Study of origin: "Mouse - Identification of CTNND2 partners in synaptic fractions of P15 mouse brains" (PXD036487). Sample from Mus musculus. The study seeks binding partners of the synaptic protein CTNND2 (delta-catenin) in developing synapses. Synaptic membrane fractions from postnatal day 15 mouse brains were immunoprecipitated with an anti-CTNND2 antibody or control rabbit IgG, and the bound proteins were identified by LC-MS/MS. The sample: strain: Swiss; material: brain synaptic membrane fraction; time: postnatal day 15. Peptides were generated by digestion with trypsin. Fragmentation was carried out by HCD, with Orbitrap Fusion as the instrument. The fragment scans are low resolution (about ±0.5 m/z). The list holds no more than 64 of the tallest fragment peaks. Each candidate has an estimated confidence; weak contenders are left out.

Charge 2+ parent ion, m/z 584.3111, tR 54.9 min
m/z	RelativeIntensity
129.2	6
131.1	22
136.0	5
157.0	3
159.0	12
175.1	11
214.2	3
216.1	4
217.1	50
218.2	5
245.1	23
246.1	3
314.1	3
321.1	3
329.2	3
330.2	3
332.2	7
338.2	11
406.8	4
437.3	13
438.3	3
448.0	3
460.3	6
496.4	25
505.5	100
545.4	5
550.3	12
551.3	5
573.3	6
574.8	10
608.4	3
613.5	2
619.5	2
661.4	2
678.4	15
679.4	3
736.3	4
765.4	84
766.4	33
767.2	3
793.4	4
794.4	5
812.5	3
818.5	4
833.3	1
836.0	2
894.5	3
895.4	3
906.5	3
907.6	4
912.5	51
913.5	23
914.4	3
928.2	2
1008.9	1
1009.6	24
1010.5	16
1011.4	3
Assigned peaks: 131.1 a2; 136.0 Y immonium; 157.0 y1-H2O; 159.0 b2; 175.1 y1; 321.1 y2-NH3; 338.2 y2; 437.3 y3; 438.3 y3 iso1; 496.4 y8-H2O 2+; 505.5 y8 2+; 550.3 y4; 551.3 y4 iso1; 661.4 y5-NH3; 678.4 y5; 679.4 y5 iso1; 765.4 y6; 766.4 y6 iso1; 812.5 b8-H2O; 894.5 y7-H2O; 912.5 y7; 913.5 y7 iso1; 1009.6 y8; 1010.5 y8 iso1
Peptide call: SAPFSQLVYR - 0.99
Mods: none | Chemical formula: C54H82N14O15 | Calculated monoisotopic mass: 1166.6084 Da | Precursor error: -0.7 ppm | Explained intensity: 71% | Backbone bonds with an ion: 8 of 9 | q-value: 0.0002 | Order not shown by the fragments: S1-A2